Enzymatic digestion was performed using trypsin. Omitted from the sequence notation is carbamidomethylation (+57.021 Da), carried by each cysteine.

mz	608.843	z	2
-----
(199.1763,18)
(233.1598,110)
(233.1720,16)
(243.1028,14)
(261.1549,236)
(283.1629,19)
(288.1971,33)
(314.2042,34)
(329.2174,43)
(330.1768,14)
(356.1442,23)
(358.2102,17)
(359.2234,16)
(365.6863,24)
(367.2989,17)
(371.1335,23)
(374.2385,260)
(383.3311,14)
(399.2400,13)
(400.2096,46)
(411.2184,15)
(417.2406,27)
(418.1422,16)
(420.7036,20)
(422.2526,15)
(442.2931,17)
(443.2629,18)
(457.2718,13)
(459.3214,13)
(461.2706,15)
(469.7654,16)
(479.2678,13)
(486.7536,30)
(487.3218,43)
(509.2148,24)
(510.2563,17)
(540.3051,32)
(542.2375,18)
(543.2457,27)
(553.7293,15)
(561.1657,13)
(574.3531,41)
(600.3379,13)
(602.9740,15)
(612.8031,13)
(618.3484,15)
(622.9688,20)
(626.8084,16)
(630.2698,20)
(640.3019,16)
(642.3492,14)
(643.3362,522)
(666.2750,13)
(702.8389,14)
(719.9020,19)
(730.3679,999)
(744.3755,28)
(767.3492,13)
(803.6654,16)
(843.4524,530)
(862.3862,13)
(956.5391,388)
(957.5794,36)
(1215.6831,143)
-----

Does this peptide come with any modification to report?
No reportable modification.

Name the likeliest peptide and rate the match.
FILISPEELR, probability 0.99

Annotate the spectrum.
a2	233.1598
b2	261.1549
y2	288.1971
int(LIS)	314.2042
int(PEE)	356.1442
y6++	365.6863
b3	374.2385
y3-H2O	399.2400
y3-NH3	400.2096
y3	417.2406
y8-H2O++	469.7654
b4	487.3218
b5	574.3531
prec-NH3++	600.3379
y5	643.3362
y6	730.3679
y7	843.4524
y8	956.5391

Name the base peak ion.
The peak at m/z 730.3679 is assigned to y6, which represents the last 6 residues (SPEELR), charge 1+.